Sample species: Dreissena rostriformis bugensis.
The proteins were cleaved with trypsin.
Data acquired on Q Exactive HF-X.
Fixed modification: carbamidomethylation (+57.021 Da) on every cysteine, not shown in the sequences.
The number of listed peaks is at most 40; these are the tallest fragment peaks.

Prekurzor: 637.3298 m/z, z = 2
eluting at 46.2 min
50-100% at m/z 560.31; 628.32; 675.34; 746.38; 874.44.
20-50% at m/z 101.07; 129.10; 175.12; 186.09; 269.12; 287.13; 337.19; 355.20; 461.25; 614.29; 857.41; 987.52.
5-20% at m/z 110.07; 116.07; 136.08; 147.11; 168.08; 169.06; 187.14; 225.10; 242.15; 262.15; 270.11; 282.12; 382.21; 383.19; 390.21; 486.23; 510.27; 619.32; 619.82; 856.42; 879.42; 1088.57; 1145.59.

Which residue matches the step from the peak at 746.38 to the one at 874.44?
Peak-to-peak difference 128.06; matches glutamine (Q), residue mass 128.06.

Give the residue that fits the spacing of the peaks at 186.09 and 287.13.
The match is threonine (T): gap 101.04, residue mass 101.05.

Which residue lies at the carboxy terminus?
R (arginine).

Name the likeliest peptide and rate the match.
QGTIQADVAQSR, probability 99%

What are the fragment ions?
101.07 -> a1; 168.08 -> b2-H2O; 169.06 -> b2-NH3; 175.12 -> y1; 186.09 -> b2; 242.15 -> int IQ; 262.15 -> y2; 269.12 -> b3-H2O; 270.11 -> b3-NH3; 287.13 -> b3; 382.21 -> b4-H2O; 383.19 -> b4-NH3; 390.21 -> y3; 461.25 -> y4; 510.27 -> b5-H2O; 560.31 -> y5; 628.32 -> prec-H2O++; 675.34 -> y6; 746.38 -> y7; 856.42 -> y8-H2O; 857.41 -> y8-NH3; 874.44 -> y8; 987.52 -> y9; 1088.57 -> y10; 1145.59 -> y11

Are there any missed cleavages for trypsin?
Count: 0.